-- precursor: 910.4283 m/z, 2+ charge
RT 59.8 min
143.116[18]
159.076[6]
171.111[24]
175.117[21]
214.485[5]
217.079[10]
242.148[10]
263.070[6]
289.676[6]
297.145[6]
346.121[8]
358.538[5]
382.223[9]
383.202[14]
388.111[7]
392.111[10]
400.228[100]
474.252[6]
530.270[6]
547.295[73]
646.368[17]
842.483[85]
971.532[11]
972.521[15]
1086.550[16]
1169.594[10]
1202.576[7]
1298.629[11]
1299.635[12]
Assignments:
ion	m/z
a2	143.116
internal AS	159.076
b2	171.111
y1	175.117
internal SE	217.079
b3	242.148
internal M[Oxidation]D	263.070
internal SEE	346.121
y3-NH3	383.202
internal EM[Oxidation]D	392.111
y3	400.228
y4-NH3	530.270
y4	547.295
y5	646.368
y7	842.483
y8	971.532
y9	1086.550
y10-CH4SO	1169.594
y11-CH4SO	1298.629
y11-CH4SO M+1	1299.635
First choice: GLASEEM[Oxidation]DEPVVFPQR
Posterior probability: 99%
Mods: oxidation on M7
Elemental formula: C78H122N20O28S
Backbone bonds with an ion: 9 of 15
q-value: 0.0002
Source protein: Fructose-1,6-bisphosphatase class 1 (fbp, A0A0K2GFZ5)
Organism: Nitrospira moscoviensis
Neutral mass: 1818.842 Da

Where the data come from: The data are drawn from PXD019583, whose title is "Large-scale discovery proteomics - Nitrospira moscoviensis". The sample analysed here came from Nitrospira moscoviensis. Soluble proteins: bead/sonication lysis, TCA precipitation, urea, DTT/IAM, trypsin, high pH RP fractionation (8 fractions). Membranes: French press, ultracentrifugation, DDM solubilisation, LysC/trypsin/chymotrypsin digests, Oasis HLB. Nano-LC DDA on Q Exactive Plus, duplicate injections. Sample conditions: run type: fraction series; strain: M-1; genome: NZ_CP011801.1; material: cells; medium: NOB mineral salts medium with nitrite; setting: membrane bioreactor, steady state; extract: soluble protein fraction, high pH reversed-phase fractionated; fraction: high pH fraction 2. Digest: trypsin.